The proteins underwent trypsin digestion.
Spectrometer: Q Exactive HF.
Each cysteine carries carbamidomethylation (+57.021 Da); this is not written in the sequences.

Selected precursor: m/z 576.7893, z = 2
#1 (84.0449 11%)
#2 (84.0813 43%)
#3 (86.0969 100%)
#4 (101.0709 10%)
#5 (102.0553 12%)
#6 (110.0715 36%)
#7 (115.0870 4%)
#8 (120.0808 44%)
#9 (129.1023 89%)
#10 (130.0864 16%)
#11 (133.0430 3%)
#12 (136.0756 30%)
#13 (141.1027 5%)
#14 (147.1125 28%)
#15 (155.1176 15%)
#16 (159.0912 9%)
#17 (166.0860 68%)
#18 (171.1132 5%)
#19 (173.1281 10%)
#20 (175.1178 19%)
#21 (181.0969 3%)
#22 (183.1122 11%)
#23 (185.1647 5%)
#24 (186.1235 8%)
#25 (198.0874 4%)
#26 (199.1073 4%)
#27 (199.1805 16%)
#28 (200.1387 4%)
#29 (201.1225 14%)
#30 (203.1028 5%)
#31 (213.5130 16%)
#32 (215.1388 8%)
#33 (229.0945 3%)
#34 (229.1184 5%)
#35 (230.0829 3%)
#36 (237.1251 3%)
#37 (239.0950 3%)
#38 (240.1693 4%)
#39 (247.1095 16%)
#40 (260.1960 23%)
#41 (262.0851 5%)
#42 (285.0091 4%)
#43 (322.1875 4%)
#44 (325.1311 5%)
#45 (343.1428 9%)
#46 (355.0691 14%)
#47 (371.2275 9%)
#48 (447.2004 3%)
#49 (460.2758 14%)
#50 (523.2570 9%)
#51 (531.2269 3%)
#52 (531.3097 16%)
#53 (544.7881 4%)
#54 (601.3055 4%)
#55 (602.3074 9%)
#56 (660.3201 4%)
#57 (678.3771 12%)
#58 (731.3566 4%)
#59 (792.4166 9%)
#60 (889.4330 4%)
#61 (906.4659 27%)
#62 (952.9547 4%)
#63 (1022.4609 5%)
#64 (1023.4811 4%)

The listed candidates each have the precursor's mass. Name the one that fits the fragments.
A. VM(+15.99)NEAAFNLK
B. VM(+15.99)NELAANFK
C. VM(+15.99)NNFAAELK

VM(+15.99)NNFAAELK, candidate C. Per candidate, the matched b and y ions number 5 for A, 4 for B and 8 for C.

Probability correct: 99%
Explained peaks: imm L/I (86.0969); y1-H2O (129.1023); imm F (120.0808); imm K-NH3 (84.0813); y1 (147.1125); y8 (906.4659); y2 (260.1960); b2 (247.1095); y5 (531.3097); y1-NH3 (130.0864); y4 (460.2758); y6 (678.3771); imm E (102.0553); imm E-H2O (84.0449); b2-CH4SO (183.1122); b3-H2O (343.1428); y3-H2O (371.2275); y7 (792.4166); y8-NH3 (889.4330); precursor-CH4SO++ (544.7881)